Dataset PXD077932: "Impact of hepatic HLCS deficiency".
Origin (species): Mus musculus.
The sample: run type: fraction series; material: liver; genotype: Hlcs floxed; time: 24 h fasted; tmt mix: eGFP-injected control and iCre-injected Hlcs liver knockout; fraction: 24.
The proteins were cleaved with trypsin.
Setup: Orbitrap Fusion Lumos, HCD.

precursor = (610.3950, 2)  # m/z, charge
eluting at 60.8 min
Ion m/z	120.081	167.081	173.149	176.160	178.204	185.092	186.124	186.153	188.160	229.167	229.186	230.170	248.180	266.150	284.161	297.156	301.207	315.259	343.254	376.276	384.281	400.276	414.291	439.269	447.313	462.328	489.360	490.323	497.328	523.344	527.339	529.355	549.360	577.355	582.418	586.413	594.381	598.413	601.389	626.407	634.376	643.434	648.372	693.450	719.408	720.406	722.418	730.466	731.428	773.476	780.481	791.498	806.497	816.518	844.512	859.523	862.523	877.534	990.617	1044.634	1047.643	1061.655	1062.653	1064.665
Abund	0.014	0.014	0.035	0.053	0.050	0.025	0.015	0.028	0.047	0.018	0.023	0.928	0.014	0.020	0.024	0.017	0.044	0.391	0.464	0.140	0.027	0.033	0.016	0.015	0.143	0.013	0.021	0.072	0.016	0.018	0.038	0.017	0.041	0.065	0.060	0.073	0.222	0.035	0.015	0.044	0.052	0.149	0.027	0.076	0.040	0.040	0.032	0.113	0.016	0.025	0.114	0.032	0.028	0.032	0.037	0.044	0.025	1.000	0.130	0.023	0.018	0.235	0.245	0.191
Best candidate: [+229.1629]-IFSGPLK[+229.1629] (prob. 99%)
Chemical formula: C53[13C]8H100N10[15N]2O13; Calculated monoisotopic mass: 1218.7742 Da; Intensity explained: 62%; Cleavages seen: 6 of 6; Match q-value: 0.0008; Protein: Zinc phosphodiesterase ELAC protein 2 (Elac2, Q80Y81); Location: 145-151; Species: Mus musculus; Observed mass: 1218.775 Da; Residues whose order the peaks leave open: none
Peak identities: 120.081 immonium F | 230.170 cleaved tag | 315.259 a1 | 343.254 b1 | 376.276 y1 | 439.269 y6^2 | 462.328 a2 | 489.360 y2 | 490.323 b2 | 549.360 a3 | 577.355 b3 | 586.413 y3 | 601.389 precursor-H2O^2 | 626.407 y4-NH3 | 634.376 b4 | 643.434 y4 | 730.466 y5 | 731.428 b5 | 816.518 a6 | 844.512 b6 | 859.523 y6-H2O | 877.534 y6